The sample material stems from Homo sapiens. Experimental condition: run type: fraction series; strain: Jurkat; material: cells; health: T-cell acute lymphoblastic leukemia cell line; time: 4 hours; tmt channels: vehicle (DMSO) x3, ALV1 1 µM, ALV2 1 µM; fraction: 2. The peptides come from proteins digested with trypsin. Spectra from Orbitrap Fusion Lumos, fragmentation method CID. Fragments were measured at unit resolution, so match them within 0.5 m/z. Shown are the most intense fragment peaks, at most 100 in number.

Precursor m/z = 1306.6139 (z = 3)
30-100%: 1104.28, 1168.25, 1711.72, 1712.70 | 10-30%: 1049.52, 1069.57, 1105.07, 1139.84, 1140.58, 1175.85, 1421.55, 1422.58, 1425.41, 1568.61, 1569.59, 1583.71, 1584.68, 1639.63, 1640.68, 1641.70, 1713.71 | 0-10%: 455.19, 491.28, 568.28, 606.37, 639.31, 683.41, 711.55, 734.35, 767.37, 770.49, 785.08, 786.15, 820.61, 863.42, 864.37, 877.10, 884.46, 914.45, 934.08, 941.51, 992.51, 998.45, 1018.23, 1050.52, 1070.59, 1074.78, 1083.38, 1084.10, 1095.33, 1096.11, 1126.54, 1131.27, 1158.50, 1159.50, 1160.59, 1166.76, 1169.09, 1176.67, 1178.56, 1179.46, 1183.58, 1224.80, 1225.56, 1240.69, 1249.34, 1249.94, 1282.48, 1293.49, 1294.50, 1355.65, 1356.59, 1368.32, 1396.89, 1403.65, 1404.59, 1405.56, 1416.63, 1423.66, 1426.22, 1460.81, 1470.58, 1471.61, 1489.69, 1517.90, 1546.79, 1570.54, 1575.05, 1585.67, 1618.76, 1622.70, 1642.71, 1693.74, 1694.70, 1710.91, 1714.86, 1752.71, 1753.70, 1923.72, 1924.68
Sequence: (tmt)-PQLDSGGGGAGGGDDLGAPDELLAFQDEGEEQDDK(tmt)
Posterior probability: 0.99
Runners-up: nothing close
Modified residues: a TMT 6/10/11-plex tag on the N-terminus and a TMT 6/10/11-plex tag on K35; Elemental formula: C158[13C]8H255N41[15N]2O66; Monoisotopic mass: 3916.8128 Da; Intensity explained: 79%; Backbone bonds with an ion: 28 of 34; Protein: Transcription factor 7 (TCF7, P36402); Protein's organism: Homo sapiens; Measured neutral mass: 3916.820 Da; Order taken from the database: P1-Q2, G13-D14, P19-D20, E21-L22, D34-K35
What each peak is:
b2	455.19
y2	491.28
b3	568.28
y3	606.37
b4	683.41
y4	734.35
b5	770.49
y11 2+	785.08
y12 2+ or b17 2+	820.61
y5	863.42
y5 isotope	864.37
y13 2+	877.10
b7	884.46
b8	941.51
y6	992.51
b9	998.45
y7	1049.52
y7 isotope	1050.52
b10	1069.57
b10 isotope	1070.59
y17 2+	1104.28
b11	1126.54
b23-H2O 2+ or y18-NH3 2+	1131.27
b23 2+ or y18 2+	1139.84
y19 2+	1168.25
b24 2+	1175.85
y8	1178.56
y8 isotope	1179.46
b12	1183.58
y9	1293.49
y9 isotope	1294.50
b14	1355.65
b14 isotope	1356.59
y10-H2O	1403.65
y10-NH3	1404.59
y10-NH3 isotope	1405.56
y10	1421.55
y10 isotope	1422.58
y25 2+	1425.41
y26 2+	1460.81
b15	1470.58
b15 isotope	1471.61
y11	1568.61
y11 isotope	1569.59
b16	1583.71
b16 isotope	1584.68
y12	1639.63
b17	1640.68
b17 isotope	1641.70
b18-H2O	1693.74
b18	1711.72
b18 isotope	1712.70
y13	1752.71
y13 isotope	1753.70
b20	1923.72
b20 isotope	1924.68